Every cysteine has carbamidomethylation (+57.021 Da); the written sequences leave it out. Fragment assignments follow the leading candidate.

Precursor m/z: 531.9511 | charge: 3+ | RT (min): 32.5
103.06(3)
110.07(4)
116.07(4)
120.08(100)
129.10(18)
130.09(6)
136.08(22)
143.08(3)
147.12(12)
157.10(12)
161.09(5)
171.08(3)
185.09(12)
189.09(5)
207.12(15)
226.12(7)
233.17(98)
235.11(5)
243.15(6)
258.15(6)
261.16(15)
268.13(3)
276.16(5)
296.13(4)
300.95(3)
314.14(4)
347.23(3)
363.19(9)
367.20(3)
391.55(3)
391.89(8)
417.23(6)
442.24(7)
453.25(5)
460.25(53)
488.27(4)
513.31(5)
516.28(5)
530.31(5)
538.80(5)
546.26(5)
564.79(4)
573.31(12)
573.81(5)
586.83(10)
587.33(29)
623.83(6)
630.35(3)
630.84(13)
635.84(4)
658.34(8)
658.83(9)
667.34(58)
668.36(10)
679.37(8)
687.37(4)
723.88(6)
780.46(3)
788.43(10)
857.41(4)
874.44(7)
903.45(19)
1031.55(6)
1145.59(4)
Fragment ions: 147.12 -> y1 +K, 276.16 -> y2 +E, 363.19 -> y3 +S, 460.25 -> y4 +P, 687.37 -> y6 +NL, 788.43 -> y7 +T, 903.45 -> y8 +D, 1031.55 -> y9 +K, 516.28 -> y9++, 1145.59 -> y10 +N, 623.83 -> y11++ +T, 667.34 -> y12++ +S, 723.88 -> y13++ +I, 261.16 -> b2 +FI, 129.10 -> y1-H2O, 130.09 -> y1-NH3, 258.15 -> y2-H2O, 442.24 -> y4-H2O, 564.79 -> y10-NH3++, 658.34 -> y12-H2O++, 658.83 -> y12-NH3++, 546.26 -> b5-NH3, 233.17 -> a2, 157.10 -> int(PS-CO), 161.09 -> int(ST-CO), 171.08 -> int(ST-H2O), 185.09 -> int(PS), 189.09 -> int(ST), 243.15 -> int(NK), 296.13 -> int(PSE-H2O), 314.14 -> int(PSE), 120.08 -> imm(F)
Rank 1: FISTNKDTNLPSEK
Conf.: 99%
Mass error: +16.8 ppm
Share of listed intensity explained: 70%
Stretches of unproven order: N9-L10

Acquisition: The sample: material: bacterial cells; medium: meat simulation medium; time: exponential growth phase. Digestion was done with trypsin. The peptide ions were fragmented by HCD; the mass spectrometer was Q Exactive HF-X.